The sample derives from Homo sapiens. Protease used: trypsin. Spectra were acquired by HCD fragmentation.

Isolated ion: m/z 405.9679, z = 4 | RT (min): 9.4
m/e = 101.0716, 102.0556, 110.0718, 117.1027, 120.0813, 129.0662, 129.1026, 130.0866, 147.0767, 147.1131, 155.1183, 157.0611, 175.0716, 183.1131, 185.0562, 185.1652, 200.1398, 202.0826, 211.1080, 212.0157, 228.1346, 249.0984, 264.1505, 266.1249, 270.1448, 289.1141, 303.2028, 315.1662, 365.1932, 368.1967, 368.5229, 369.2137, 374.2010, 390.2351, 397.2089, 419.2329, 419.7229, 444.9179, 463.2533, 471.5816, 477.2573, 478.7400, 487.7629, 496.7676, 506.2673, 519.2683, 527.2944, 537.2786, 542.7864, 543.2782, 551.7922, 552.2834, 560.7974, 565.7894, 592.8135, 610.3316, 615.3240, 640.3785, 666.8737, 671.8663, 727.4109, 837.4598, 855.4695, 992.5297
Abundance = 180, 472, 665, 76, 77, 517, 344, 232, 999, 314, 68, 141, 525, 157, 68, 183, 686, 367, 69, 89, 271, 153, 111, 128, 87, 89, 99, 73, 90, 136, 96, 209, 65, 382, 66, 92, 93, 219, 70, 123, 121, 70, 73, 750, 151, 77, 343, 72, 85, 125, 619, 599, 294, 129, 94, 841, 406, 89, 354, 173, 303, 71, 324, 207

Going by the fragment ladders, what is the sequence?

Given a precursor m/z of 405.9679 and a charge of 4+, the neutral mass equals 1619.842 Da.

y series (read from the C-terminus; start 19.018, water plus a proton):
y1 147.1131: +128.0953 = K
y 303.2028: +156.0897 = a gap that could be R, or G + V
y 390.2351: +87.0323 = S
y 527.2944: +137.0593 = H
y 640.3785: +113.0841 = L/I
y 727.4109: +87.0324 = S
y 855.4695: +128.0586 = Q
y 992.5297: +137.0602 = H
From the last y ion to the intact peptide (MH+): 628.32 = a gap that this step does not resolve

b ions: N-terminus first, starting mass one proton (1.007):
b2 175.0716: +174.0643 = possibly S + S
b3 289.1141: +114.0425 = N

From b 289.1141, y 992.5297 and the neutral mass: 340.21 = a gap that this step does not resolve

Putting the steps together: [174.0643]N[340.21]HQSLHS[156.0897]K. This is not a full sequence. Read L as L or I.

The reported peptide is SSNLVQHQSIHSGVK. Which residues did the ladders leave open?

174.0643: SS, 174.064 by calculation
340.21: LVQ, 340.211 by calculation
156.0897: GV, 156.090 by calculation
Peptide mass: 1619.838 Da (calculated).

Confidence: very strong
Assignments:
m/z 101.0716: Imm-Q
m/z 110.0718: Imm-H
m/z 129.1026: y1-18
m/z 130.0866: y1-17
m/z 147.0767: a2
m/z 147.1131: y1
m/z 157.0611: b2-18
m/z 175.0716: b2
m/z 200.1398: NL-28 internal
m/z 202.0826: SN internal
m/z 228.1346: NL internal
m/z 264.1505: y5^2
m/z 266.1249: QH internal
m/z 289.1141: b3
m/z 303.2028: y3
m/z 315.1662: SNL internal
m/z 365.1932: VQH internal
m/z 374.2010: y10^3
m/z 390.2351: y4
m/z 419.2329: y8-18^2
m/z 419.7229: y8-17^2
m/z 444.9179: y12^3
m/z 487.7629: y9-18^2
m/z 496.7676: y9^2
m/z 527.2944: y5
m/z 551.7922: y10-18^2
m/z 552.2834: y10-17^2
m/z 560.7974: y10^2
m/z 610.3316: y11^2
m/z 640.3785: y6
m/z 666.8737: y12^2
m/z 727.4109: y7
m/z 837.4598: y8-18
m/z 855.4695: y8
m/z 992.5297: y9